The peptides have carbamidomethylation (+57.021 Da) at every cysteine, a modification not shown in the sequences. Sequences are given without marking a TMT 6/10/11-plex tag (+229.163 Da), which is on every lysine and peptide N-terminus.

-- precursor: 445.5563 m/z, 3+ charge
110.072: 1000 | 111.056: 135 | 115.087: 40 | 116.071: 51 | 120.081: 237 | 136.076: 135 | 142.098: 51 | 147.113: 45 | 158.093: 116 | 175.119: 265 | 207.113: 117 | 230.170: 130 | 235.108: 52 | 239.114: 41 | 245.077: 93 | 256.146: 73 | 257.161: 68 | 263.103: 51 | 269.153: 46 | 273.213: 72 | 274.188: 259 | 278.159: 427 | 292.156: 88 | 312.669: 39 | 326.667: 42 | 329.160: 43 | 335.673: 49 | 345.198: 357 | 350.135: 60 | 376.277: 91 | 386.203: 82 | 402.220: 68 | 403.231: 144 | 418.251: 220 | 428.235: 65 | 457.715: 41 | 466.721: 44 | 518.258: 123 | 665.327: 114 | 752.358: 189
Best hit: DTHSFDEVR (0.99)
Modified residues: only the fixed ones
Theoretical neutral mass: 1333.6465 Da
Mass error: +0.4 ppm
Matched intensity: 75%
Backbone bonds with an ion: 7 of 8
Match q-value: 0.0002
Source protein: Protein encore (enc, Q8MSX1)
Residues: 532-540
Peaks accounted for: imm. H at 110.072, imm. F at 120.081, y1-17 at 158.093, y1 at 175.119, internal SF-28 at 207.113, whole tag at 230.170, internal SF at 235.108, internal TH at 239.114, internal DE at 245.077, y2-17 at 257.161, internal FD at 263.103, y2 at 274.188, b3(2+) at 292.156, b4-18(2+) at 326.667, b4(2+) at 335.673, b1 at 345.198, internal SFD at 350.135, y3-17 at 386.203, y3 at 403.231, a2 at 418.251, b2-18 at 428.235, b6-18(2+) at 457.715, b6(2+) at 466.721, y4 at 518.258, y5 at 665.327, y6 at 752.358

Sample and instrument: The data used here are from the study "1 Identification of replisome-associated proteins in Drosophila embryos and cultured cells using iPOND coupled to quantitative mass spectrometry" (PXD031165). The sample under study is from Drosophila melanogaster. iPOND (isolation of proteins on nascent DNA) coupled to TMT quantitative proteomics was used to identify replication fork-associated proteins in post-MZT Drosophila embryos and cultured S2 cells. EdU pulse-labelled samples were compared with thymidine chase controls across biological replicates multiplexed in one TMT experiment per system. Sample details: extract: iPOND streptavidin pull-down of EdU-labelled nascent chromatin; multiplexed conditions: EdU pulse and thymidine chase replicates. Protein cleavage by trypsin. The fragmentation method was HCD.